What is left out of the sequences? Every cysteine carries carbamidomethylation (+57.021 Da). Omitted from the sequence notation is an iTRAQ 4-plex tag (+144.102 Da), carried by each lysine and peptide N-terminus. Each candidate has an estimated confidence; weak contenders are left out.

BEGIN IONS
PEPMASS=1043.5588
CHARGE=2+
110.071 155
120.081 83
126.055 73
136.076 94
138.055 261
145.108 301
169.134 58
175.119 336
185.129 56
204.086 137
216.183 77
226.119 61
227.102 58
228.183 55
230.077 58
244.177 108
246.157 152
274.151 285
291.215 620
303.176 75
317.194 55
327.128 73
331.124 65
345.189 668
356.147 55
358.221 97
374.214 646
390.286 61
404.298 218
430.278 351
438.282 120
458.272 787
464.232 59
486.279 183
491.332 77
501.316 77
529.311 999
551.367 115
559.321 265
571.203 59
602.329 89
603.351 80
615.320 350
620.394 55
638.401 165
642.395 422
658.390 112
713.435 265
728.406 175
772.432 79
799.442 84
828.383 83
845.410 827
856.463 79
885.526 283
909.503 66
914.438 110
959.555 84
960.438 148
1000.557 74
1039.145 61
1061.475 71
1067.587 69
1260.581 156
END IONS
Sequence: VNQELAGYTGGDVSFIK, near certain
Molecular formula: C88[13C]6H148N22[15N]2O29 | Theoretical neutral mass: 2085.0986 Da | Bonds covered: 12 of 16 | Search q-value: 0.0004 | Protein match: Sorting and assembly machinery component 50 homolog (Samm50, Q8BGH2) | Protein positions: 281-297 | Order taken from the database: T9-V13
Peak labels: 291.215 y1; 404.298 y2; 551.367 y3; 638.401 y4; 1067.587 y9; 244.177 b1; 358.221 b2; 486.279 b3; 615.320 b4; 728.406 b5; 799.442 b6; 856.463 b7; 620.394 y4-H2O; 216.183 a1; 230.077 GGD internal; 331.124 TGGD internal; 120.081 Imm-F; 136.076 Imm-Y; 145.108 tag ion

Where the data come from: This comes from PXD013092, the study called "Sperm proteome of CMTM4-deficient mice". Sample from Mus musculus. Recorded for this sample: material: sperm; itraq mix: Cmtm4 knockout and wild type. Proteins were proteolysed with trypsin. Analysis was carried out on Q Exactive.